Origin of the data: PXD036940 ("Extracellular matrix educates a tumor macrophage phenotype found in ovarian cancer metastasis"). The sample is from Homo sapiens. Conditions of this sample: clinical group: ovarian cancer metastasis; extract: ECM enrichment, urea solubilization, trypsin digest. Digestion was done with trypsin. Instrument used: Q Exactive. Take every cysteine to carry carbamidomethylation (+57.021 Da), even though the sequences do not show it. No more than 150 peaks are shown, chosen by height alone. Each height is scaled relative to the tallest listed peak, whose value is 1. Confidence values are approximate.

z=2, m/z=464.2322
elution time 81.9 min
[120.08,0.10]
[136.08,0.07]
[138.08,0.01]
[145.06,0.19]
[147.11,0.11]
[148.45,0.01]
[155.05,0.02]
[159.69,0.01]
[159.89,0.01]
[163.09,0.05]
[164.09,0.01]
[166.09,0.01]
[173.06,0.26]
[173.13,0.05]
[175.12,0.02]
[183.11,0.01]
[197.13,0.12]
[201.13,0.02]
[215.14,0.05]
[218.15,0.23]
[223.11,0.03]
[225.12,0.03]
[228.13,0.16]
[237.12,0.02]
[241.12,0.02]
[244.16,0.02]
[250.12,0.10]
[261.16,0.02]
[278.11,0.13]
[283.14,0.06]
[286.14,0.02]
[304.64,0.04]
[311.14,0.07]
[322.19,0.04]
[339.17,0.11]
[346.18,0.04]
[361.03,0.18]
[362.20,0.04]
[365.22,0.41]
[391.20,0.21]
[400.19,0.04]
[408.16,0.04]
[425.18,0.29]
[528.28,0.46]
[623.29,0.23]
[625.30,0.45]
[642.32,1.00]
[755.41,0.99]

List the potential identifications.
  (+43.01)-ELNYFAK (highly likely, 90%)

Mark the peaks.
147.11 y1
218.15 y2
365.22 y3
528.28 y4
642.32 y5
755.41 y6
173.06 b1
286.14 b2
400.19 b3
201.13 y2-NH3
625.30 y5-NH3
145.06 a1
228.13 int LN
250.12 int NY-CO
278.11 int NY
283.14 int YF-CO
311.14 int YF
391.20 int LNY
425.18 int NYF
120.08 imm. F
136.08 imm. Y

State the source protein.
Phosphoglycerate kinase 1 (PGK1, P00558), residues 193 to 199.

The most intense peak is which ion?
Ion y5 is the peak at m/z 642.32: the last 5 residues (NYFAK), charge 1+.

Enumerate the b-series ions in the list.
b1, b2 and b3.

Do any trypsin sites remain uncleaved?
It has none.